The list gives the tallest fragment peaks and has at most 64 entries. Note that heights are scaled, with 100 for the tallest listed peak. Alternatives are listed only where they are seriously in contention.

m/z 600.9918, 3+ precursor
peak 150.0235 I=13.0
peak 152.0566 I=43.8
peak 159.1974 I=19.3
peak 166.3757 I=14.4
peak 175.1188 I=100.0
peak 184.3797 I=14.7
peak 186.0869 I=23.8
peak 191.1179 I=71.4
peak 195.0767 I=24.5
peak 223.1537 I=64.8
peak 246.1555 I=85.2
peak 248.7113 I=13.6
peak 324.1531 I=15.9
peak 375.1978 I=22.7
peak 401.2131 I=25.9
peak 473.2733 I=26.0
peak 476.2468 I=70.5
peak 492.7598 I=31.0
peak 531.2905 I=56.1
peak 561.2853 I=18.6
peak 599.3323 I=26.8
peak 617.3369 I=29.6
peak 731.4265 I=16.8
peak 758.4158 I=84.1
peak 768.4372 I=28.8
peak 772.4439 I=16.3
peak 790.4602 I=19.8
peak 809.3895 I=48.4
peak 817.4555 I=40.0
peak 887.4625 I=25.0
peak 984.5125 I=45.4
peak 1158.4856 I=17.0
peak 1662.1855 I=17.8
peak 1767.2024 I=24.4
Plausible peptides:
* RLPYSLSPEQVNEIR, fairly confident, 90%
Modified residues: none; Chemical formula: C79H129N23O25; Bonds covered: 6 of 14; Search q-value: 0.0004; From protein: Mediator of RNA polymerase II transcription subunit 23 (sur-2, Q10669); Position in protein: 177-191; Organism: Caenorhabditis elegans; Observed mass: 1799.954 Da
Peak labels: 175.1188 -> y1, 531.2905 -> y4, 758.4158 -> y6, 887.4625 -> y7, 984.5125 -> y8, 492.7598 -> y8(2+), 617.3369 -> b5, 817.4555 -> b7, 599.3323 -> b5-H2O

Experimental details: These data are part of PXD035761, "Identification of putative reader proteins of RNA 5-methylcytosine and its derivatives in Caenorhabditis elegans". Organism of origin: Caenorhabditis elegans. Sample details: material: whole worm lysate, RNA bait pulldown; time: gravid adult; medium: NGM plates with E. coli HB101. The proteins had been digested by trypsin. What were the spectra measured on? Q Exactive. Fragment peaks have been charge-reduced to 1+ wherever their charge could be determined.